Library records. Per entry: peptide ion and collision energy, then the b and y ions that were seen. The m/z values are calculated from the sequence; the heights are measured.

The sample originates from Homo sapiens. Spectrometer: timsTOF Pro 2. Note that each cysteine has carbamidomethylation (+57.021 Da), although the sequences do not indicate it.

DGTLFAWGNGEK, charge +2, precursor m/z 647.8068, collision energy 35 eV
274.103 (76) b3
276.155 (40) y2
333.177 (42) y3
447.220 (46) y4
504.241 (67) y5
690.321 (71) y6
761.358 (100) y7
908.426 (57) y8
1021.510 (49) y9

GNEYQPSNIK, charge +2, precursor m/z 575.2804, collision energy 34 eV
374.240 (84) y3
461.272 (100) y4
464.178 (47) b4
558.325 (70) y5
686.383 (34) y6
849.446 (53) y7

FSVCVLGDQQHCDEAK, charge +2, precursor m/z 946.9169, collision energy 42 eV
462.219 (25) y4
494.207 (51) b4
593.275 (100) b5
622.250 (72) y5
706.359 (27) b6
759.309 (23) y6
763.381 (38) b7
878.408 (46) b8
887.368 (34) y7
1015.426 (50) y8
1130.453 (23) y9
1187.475 (39) y10
1271.584 (30) b11
1300.559 (33) y11
1399.627 (9) y12
1546.641 (78) b13
1559.658 (42) y13

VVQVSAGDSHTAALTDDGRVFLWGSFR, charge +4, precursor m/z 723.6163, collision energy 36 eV
327.203 (40) b3
466.241 (14) y4
584.325 (7) y9++
612.835 (100) y10++
652.320 (49) y5
670.349 (66) y11++
778.386 (50) y13++
834.928 (54) y14++
870.447 (60) y15++
905.965 (88) y16++
956.489 (63) y17++
1025.019 (93) y18++
1120.569 (7) b22++
1126.048 (22) y20++
1154.559 (43) y21++
1190.078 (22) y22++
1233.594 (46) y23++

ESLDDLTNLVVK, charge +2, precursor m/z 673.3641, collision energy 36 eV
345.250 (71) y3
458.334 (91) y4
560.220 (100) b5
572.377 (9) y5
673.304 (51) b6
673.424 (64) y6
774.352 (45) b7
786.508 (75) y7
888.395 (30) b8
901.535 (43) y8
1016.562 (60) y9
1100.547 (39) b10
1129.646 (48) y10
1216.678 (49) y11

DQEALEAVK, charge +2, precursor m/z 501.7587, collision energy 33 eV
246.181 (53) y2
317.218 (100) y3
373.135 (61) b3
446.261 (50) y4
557.257 (31) b5
559.345 (100) y5
630.382 (9) y6
759.425 (49) y7
887.483 (52) y8

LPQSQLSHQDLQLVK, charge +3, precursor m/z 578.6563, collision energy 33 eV
211.144 (64) b2
246.181 (74) y2
339.203 (55) b3
359.265 (55) y3
490.780 (79) y8++
534.296 (42) y9++
554.293 (30) b5
567.781 (65) b10++
590.838 (67) y10++
600.408 (43) y5
654.867 (75) y11++
688.352 (93) b12++
698.383 (74) y12++
715.435 (100) y6
744.894 (54) b13++
754.409 (36) b7
762.412 (52) y13++
810.939 (48) y14++
843.493 (73) y7
980.552 (56) y8
1067.584 (55) y9
1134.554 (44) b10
1180.668 (44) y10
1247.638 (10) b11
1395.759 (58) y12

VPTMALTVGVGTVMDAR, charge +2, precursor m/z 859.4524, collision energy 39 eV
246.156 (72) y2
361.183 (37) y3
429.217 (46) b4
492.223 (42) y4
500.254 (35) b5
591.292 (16) y5
613.338 (44) b6
692.340 (18) y6
714.385 (35) b7
749.361 (91) y7
813.454 (44) b8
848.429 (34) y8
870.475 (16) b9
905.451 (54) y9
969.544 (73) b10
1004.519 (100) y10
1105.567 (82) y11
1218.651 (22) y12
1289.688 (24) y13
1357.722 (30) b14

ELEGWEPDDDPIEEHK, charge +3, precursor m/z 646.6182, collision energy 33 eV
284.172 (42) y2
376.701 (63) y6++
542.257 (18) y4
597.767 (100) y10++
655.341 (74) y5
744.320 (29) b6
752.394 (78) y6
755.328 (51) y12++
783.839 (22) y13++
848.360 (24) y14++
867.421 (8) y7
982.448 (16) y8
1097.475 (44) y9
1194.527 (16) y10

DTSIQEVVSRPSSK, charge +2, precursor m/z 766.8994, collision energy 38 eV
304.114 (100) b3
418.230 (40) y4
661.363 (38) y6
674.299 (62) b6
760.431 (93) y7
859.500 (82) y8
988.542 (41) y9
1116.601 (50) y10

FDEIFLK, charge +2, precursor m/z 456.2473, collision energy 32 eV
260.197 (59) y2
263.103 (10) b2
392.145 (100) b3
407.265 (92) y3
520.349 (61) y4
649.392 (62) y5
764.419 (55) y6

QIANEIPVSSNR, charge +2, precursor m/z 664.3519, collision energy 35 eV
242.150 (100) b2
463.226 (32) y4
556.273 (31) b5
659.347 (46) y6
772.431 (7) y7
1015.517 (31) y9
1086.554 (26) y10

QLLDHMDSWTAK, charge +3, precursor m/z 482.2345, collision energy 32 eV
319.198 (46) y3
505.277 (94) y4
545.735 (100) y9++
607.320 (49) b5
707.336 (63) y6
838.376 (55) y7
853.387 (58) b7

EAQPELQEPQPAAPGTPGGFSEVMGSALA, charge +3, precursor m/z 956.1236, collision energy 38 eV
329.146 (10) b3
555.241 (56) b5
668.325 (100) b6
796.384 (82) b7
925.426 (66) b8
1022.479 (53) b9
1150.537 (49) b10
1222.577 (47) y13
1318.627 (53) b12
1323.625 (80) y14
1389.664 (53) b13